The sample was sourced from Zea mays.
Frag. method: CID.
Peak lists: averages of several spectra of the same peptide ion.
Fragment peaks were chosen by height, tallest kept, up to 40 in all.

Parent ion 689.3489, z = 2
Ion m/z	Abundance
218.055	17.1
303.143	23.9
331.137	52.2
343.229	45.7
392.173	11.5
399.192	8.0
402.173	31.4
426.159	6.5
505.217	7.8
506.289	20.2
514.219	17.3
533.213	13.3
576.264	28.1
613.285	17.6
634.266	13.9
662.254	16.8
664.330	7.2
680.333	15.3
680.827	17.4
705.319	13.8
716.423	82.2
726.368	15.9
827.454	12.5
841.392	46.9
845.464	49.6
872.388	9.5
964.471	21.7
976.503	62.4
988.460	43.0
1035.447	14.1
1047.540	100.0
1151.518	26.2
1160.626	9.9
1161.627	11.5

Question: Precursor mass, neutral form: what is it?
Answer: Evaluating 2 × (m/z − 1.00728) gives 1376.683 Da.

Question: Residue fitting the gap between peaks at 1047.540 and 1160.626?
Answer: The spacing comes out at 113.086. That corresponds to leucine or isoleucine (L/I), residue mass 113.084.

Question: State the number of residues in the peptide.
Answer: Residues: 12.

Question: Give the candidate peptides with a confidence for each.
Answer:
1) C(cam)GIAMEPLYPVK, probability 99%

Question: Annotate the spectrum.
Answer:
ion	m/z
b2	218.055
a3	303.143
b3	331.137
y3	343.229
b4	402.173
a5	505.217
y4	506.289
b5	533.213
a6	634.266
b6	662.254
prec-18(2+)	680.333
prec-17(2+)	680.827
y6	716.423
y7-18	827.454
y7	845.464
b8	872.388
y8	976.503
b9	1035.447
y9	1047.540
y10	1160.626
y10 13C	1161.627

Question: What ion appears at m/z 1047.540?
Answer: Peak at m/z 1047.540, assigned y9: the last 9 residues (AMEPLYPVK), charge 1+.

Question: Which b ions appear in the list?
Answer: b2, b3, b4, b5, b6, b8 and b9.

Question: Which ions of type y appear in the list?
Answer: y3, y4, y6, y7, y8, y9 and y10.